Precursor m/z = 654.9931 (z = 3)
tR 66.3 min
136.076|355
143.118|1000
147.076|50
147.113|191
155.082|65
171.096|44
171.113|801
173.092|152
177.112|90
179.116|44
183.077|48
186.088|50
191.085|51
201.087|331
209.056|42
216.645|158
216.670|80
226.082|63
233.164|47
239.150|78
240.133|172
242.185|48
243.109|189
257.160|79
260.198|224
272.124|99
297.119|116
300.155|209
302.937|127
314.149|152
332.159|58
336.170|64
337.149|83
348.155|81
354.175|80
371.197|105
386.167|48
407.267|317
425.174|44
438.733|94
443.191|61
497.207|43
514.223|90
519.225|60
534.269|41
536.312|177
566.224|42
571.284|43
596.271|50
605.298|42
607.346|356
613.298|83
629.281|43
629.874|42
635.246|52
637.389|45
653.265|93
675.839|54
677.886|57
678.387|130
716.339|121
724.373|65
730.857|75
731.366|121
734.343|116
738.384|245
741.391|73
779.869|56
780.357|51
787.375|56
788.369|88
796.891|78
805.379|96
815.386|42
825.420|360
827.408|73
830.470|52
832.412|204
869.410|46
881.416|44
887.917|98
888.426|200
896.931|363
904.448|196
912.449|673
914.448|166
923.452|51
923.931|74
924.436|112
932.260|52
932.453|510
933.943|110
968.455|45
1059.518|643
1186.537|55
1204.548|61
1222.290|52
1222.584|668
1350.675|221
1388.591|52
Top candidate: VAEANQKYFSSMAEFLK
Match probability: 99%
Modified residues: none | Mass error: +0.9 ppm | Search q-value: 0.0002 | Source protein: U4/U6 small nuclear ribonucleoprotein Prp31 (PRPF31, Q8WWY3) | Location: 472-488 | Taxon: Homo sapiens | Neutral mass: 1961.957 Da | Stretches of unproven order: N5-Q6
Annotated peaks: imm(Y) = 136.076, a2 = 143.118, y1 = 147.113, b2 = 171.113, internal-AE-CO = 173.092, internal-AE-H2O = 183.077, internal-AN = 186.088, internal-AE = 201.087, y2-H2O = 242.185, internal-NQ = 243.109, internal-QK = 257.160, y2 = 260.198, internal-AEA = 272.124, b3 = 300.155, internal-ANQ = 314.149, internal-AEF = 348.155, b4 = 371.197, internal-AEAN = 386.167, y3 = 407.267, internal-EANQ = 443.191, internal-NQKY = 534.269, y4 = 536.312, b6-NH3 = 596.271, y5 = 607.346, b6 = 613.298, y11(2+) = 675.839, b7-NH3 = 724.373, y12-H2O(2+) = 730.857, y12-NH3(2+) = 731.366, y6 = 738.384, b7 = 741.391, y13(2+) = 796.891, y7 = 825.420, y14(2+) = 832.412, y15-H2O(2+) = 887.917, y15-NH3(2+) = 888.426, y15(2+) = 896.931, b8 = 904.448, y8 = 912.449, y16-H2O(2+) = 923.452, y16-NH3(2+) = 923.931, y16-NH3(2+) 13C = 924.436, y16(2+) = 932.453, y9 = 1059.518, y10 = 1222.584, y11 = 1350.675

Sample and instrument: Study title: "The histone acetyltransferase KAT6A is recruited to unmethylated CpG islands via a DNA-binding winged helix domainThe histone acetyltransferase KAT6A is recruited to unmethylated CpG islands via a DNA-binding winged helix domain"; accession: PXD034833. The sample was obtained from Homo sapiens. The sample: strain: HEK293; material: cells; extract: FLAG immunoprecipitation. Cleavage enzyme: trypsin. Instrument = Q Exactive HF; fragmentation = HCD.